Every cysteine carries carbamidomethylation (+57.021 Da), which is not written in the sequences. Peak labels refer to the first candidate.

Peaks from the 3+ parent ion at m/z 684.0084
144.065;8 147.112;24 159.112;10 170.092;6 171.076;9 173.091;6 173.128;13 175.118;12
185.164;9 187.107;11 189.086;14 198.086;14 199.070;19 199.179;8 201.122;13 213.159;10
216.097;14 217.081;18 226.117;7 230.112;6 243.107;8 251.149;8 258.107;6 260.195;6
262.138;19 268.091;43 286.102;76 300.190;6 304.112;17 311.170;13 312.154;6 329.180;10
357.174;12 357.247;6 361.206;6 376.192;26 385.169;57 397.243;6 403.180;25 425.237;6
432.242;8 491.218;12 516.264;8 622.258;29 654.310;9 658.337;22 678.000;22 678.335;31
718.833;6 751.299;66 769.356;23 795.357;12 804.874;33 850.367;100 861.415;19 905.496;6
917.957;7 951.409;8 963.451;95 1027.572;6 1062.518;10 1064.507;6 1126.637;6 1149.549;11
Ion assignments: 147.112 -> y1 +K, 262.138 -> y2 +D, 361.206 -> y3 +V, 432.242 -> y4 +A, 658.337 -> y6 +PE, 654.310 -> y12^2+, 718.833 -> y13^2+ +E, 769.356 -> y14^2+ +T, 804.874 -> y15^2+ +A, 861.415 -> y16^2+ +I, 917.957 -> y17^2+ +I, 216.097 -> b2 +QS, 329.180 -> b3 +I, 198.086 -> b2-H2O, 199.070 -> b2-NH3, 311.170 -> b3-H2O, 312.154 -> b3-NH3, 425.237 -> b4-NH3, 678.000 -> p-H2O^3+, 678.335 -> p-NH3^3+
ID: QSIIATEFGSSRDPEAVDK - 99%
PTMs: none; Formula: C87H140N24O33; Theoretical neutral mass: 2049.0015 Da; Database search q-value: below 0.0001; Taxon: Sparus aurata; Order not shown by the fragments: Q1-S2, F8-D13, P14-E15
Likely interfering peptide: DTSVIVEMDNSR [z=2] - 175.118 -> y1, 217.081 -> b2, 304.112 -> b3, 376.192 -> y3, 403.180 -> b4, 491.218 -> y4, 516.264 -> b5, 622.258 -> y5, 751.299 -> y6, 850.367 -> y7, 963.451 -> y8, 1062.518 -> y9, 1149.549 -> y10

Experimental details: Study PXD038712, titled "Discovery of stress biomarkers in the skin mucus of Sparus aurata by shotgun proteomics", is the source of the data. Derived from Sparus aurata. Experimental condition: material: skin mucus; treatment: hypoxia. Digested with trypsin. The instrument in this experiment was Q Exactive.